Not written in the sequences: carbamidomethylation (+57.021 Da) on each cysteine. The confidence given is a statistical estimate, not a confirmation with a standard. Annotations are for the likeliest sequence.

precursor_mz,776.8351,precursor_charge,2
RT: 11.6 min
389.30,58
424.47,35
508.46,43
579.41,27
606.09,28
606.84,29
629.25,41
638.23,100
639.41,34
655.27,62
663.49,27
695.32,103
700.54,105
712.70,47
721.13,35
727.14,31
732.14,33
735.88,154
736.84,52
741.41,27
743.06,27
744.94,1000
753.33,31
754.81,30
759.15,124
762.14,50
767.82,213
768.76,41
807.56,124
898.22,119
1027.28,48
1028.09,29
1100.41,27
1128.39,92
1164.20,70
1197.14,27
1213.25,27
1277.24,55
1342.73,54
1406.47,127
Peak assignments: 389.30 = y3; 695.32 = y11 2+; 753.33 = y6-NH3; 767.82 = precursor-H2O 2+; 898.22 = b7 or y7; 1027.28 = y8; 1028.09 = y8 M+1; 1128.39 = y9; 1164.20 = b9; 1277.24 = b10; 1406.47 = b11
Candidate sequences:
1. YNM(ox)TEQDHELEK	0.99
Modifications: oxidation on M3; Formula: C64H97N17O26S; Precursor error: +2.9 ppm; Share of listed intensity explained: 28%; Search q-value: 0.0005; Protein's organism: Trichococcus patagoniensis; Neutral mass: 1551.656 Da

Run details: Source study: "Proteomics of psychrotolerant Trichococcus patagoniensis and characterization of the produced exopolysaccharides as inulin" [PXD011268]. The sample was sourced from Trichococcus patagoniensis. The study examines cold adaptation in the psychrotolerant bacterium Trichococcus patagoniensis, which grows best at 30 °C but can grow below 0 °C and produces exopolysaccharide in the cold. Proteomes of cells grown at 0 °C and 30 °C were compared in quadruplicate cultures. Each sample was split into 4 gel slices, and the exopolysaccharide was characterised. Sample conditions: strain: DSM 18806T; material: cells; treatment: growth at 30 °C; extract: French press lysate, in-gel tryptic digest; fraction: gel slice d. Protein cleavage by trypsin. Mass spectrometer: LTQ Orbitrap. Fragmentation method: CID. Fragment m/z values are accurate only to about 0.5.